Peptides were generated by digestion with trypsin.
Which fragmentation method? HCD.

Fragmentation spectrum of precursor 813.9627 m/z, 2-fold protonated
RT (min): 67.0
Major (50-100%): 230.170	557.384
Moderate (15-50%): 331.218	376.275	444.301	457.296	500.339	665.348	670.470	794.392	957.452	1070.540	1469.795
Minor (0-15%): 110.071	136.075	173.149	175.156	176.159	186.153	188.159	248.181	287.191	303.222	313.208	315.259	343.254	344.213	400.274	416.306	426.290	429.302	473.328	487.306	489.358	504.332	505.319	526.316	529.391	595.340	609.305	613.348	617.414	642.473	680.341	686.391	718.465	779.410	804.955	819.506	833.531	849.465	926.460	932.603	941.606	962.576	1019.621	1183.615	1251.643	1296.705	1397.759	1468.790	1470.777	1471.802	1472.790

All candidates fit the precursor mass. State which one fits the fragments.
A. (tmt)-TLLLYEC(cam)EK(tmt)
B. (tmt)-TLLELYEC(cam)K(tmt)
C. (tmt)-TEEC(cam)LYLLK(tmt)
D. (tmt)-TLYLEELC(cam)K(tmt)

A, i.e. (tmt)-TLLLYEC(cam)EK(tmt).

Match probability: 0.99
Labelled peaks: 230.170 whole tag; 557.384 b3; 444.301 b2; 376.275 y1; 331.218 b1; 670.470 b4; 957.452 y5; 665.348 y3; 1070.540 y6; 794.392 y4; 1183.615 y7; 303.222 a1; 833.531 b5; 962.576 b6; 505.319 y2; 529.391 a3; 416.306 a2; 1296.705 y8; 136.075 imm Y; 804.955 prec-H2O^2; 642.473 a4; 426.290 b2-H2O; 487.306 y2-H2O; 1251.643 b8
Probably co-isolated: (tmt)-YSEAVFYYK(tmt)/2 at m/z 814.44, with 609.305 b3; 680.341 b4; 779.410 b5; 849.465 y4